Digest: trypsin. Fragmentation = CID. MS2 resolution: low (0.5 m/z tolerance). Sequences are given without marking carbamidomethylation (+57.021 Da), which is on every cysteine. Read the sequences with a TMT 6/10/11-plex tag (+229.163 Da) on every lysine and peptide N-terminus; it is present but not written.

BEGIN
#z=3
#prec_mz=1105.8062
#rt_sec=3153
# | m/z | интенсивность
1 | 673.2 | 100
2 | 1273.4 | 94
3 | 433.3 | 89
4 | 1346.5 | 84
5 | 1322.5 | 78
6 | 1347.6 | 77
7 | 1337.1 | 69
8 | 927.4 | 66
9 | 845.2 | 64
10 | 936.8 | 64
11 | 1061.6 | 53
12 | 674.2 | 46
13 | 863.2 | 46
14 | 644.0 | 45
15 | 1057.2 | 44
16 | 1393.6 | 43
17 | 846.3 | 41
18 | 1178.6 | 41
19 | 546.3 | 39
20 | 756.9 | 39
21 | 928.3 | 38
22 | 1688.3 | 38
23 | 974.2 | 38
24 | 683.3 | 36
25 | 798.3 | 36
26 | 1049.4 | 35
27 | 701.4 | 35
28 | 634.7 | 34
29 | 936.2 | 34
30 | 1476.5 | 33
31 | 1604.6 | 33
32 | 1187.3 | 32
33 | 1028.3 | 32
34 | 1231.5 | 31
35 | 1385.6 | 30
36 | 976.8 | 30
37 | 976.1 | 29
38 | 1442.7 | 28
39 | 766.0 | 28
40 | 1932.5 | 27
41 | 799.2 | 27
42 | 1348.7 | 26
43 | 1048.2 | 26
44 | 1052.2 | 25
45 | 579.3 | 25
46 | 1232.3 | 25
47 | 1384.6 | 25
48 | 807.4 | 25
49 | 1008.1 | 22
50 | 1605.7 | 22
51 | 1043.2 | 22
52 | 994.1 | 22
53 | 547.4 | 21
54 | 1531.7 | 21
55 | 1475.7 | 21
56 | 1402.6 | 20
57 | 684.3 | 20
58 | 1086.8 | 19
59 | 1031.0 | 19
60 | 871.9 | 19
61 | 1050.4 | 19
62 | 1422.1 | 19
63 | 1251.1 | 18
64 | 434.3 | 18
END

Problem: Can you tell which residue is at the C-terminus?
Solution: It is lysine (K).

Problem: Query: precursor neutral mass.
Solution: 3314.397 Da, the result of (m/z minus 1.00728) times 3.

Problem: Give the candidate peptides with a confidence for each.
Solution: LASGDGDEEQDEET[Phospho]EDEETEDHLGK
Probability: 0.98

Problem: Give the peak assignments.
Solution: y(2) = 433.3, y(2) iso1 = 434.3, y(3) = 546.3, y(8)++ = 579.3, b(5) = 673.2, b(5) iso1 = 674.2, y(4) = 683.3, y(4) iso1 = 684.3, y(10)++ = 701.4, y(11)++ = 766.0, y(5) = 798.3, y(12)-H3PO4++ = 807.4, b(7) = 845.2, b(7) iso1 = 846.3, y(13)-H3PO4++ = 871.9, y(6) = 927.4, y(6) iso1 = 928.3, b(8) = 974.2, y(14)-NH3++ or y(14)-H2O++ = 976.8, y(15)-H3PO4++ = 994.1, y(7) = 1028.3, b(17)-H3PO4++ = 1031.0, y(15)++ = 1043.2, b(10) = 1231.5, b(10) iso1 = 1232.3, y(20)++ = 1322.5, b(11) = 1346.5, b(11) iso1 = 1347.6, b(22)++ = 1385.6, y(23)-H3PO4++ = 1402.6, b(13) = 1604.6, b(13) iso1 = 1605.7

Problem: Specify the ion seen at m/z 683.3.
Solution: m/z 683.3: y(4), the last 4 residues (HLGK), charge 1+.